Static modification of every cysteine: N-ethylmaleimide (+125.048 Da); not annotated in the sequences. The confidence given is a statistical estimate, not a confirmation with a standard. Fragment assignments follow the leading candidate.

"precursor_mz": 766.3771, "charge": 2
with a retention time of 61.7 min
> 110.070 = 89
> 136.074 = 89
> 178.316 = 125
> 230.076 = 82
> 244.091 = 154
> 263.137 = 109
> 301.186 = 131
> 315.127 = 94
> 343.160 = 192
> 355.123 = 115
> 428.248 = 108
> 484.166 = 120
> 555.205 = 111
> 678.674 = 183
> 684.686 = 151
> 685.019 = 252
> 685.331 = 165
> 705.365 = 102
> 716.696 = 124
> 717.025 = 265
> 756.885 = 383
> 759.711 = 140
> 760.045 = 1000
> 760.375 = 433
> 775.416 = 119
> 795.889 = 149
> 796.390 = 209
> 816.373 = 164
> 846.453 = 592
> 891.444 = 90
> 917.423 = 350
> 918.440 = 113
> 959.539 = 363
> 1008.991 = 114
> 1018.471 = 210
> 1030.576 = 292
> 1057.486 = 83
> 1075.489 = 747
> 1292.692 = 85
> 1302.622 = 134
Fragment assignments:
y7 775.42
y8 +A 846.45
y9 +I 959.54
y10 +A 1030.58
b3-H2O 355.12
b4-H2O 484.17
b5-H2O 555.21
NEA internal 315.13
Candidate: EENEAIADLELASK
Est. probability: 90%
Modified residues: none | Formula: C64H106N16O27 | Precursor error: -1.1 ppm | Intensity explained: 21% | Bonds covered: 4 of 13 | Neutral mass: 1530.740 Da | Order not fixed by the main ion series: E1-E4, D8-K14

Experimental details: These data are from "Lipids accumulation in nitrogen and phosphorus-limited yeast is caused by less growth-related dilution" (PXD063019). The study covers Yarrowia lipolytica and Rhodotorula toruloides. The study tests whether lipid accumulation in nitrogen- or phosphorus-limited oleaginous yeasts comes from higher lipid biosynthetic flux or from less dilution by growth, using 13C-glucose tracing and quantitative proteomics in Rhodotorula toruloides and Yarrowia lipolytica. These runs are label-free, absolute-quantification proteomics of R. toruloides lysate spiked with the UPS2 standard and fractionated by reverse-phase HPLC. Experimental condition: strain: IFO0880; material: cells; method: label-free data-dependent acquisition, Orbitrap Fusion Lumos. Proteins were proteolysed with trypsin. Which fragmentation method? HCD.